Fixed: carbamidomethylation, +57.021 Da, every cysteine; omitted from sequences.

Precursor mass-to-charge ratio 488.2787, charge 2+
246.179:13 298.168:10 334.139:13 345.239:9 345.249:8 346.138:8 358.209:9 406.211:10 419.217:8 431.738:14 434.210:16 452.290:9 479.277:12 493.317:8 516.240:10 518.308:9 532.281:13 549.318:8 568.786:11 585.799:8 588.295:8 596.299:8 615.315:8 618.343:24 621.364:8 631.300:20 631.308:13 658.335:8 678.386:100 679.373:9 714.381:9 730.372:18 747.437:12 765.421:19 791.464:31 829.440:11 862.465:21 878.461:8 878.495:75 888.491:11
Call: PSIGEFVVK [99%]
Mods: none
Formula: C46H74N10O13
Calculated mass: 974.5437 Da
Matched intensity: 48%
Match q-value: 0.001
Protein's organism: Candidatus Lokiarchaeum
Measured neutral mass: 974.543 Da
Order not shown by the fragments: E5-F6
Labelled peaks: 246.179 y2 +VK, 345.249 y3 +V, 621.364 y5 +EF, 678.386 y6 +G, 791.464 y7 +I, 878.495 y8 +S, 631.308 b6, 730.372 b7 +V, 829.440 b8 +V, 479.277 prec-H2O 2+, 334.139 internal-GEF

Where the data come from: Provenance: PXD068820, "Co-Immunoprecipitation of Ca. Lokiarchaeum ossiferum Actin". The origin of the sample is Candidatus Lokiarchaeum ossiferum. Enzymatic digestion was performed using trypsin. MS/MS acquired on timsTOF HT.